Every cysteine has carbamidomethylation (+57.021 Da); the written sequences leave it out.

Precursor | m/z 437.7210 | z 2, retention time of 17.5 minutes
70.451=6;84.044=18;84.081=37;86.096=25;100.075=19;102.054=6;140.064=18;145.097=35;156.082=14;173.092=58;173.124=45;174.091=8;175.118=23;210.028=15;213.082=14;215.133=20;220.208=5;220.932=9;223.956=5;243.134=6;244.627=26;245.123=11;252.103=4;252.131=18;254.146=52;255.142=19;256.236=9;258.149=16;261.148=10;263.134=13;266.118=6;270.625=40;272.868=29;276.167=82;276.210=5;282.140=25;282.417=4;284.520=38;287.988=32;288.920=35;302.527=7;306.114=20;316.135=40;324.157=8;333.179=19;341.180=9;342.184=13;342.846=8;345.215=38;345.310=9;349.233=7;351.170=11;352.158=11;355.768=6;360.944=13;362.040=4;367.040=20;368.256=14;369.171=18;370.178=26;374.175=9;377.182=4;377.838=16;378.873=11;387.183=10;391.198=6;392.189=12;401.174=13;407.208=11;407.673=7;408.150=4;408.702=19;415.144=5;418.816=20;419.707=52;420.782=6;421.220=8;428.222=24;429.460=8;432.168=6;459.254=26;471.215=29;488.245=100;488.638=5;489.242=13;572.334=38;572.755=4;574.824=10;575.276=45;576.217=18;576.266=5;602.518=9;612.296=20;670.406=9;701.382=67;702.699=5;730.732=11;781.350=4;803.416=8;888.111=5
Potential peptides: {"EGLSPDTR": "fairly high, 90%"}
PTMs: none
Molecular formula: C35H59N11O15
Intensity explained: 22%
Bonds covered: 5 of 7
Protein's organism: Haloferax mediterranei
Fragment annotation:
E-H2O immonium	84.044
L/I immonium	86.096
a1	102.054
y1	175.118
y4++	244.627
y2	276.167
b3-H2O	282.140
b4-H2O	369.171
b4	387.183
y3	391.198
y4-NH3	471.215
y4	488.245
y5	575.276

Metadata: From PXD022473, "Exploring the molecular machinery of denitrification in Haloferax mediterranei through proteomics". Source organism: Haloferax mediterranei ATCC 33500. For digestion, trypsin was used. Which fragmentation method? CID.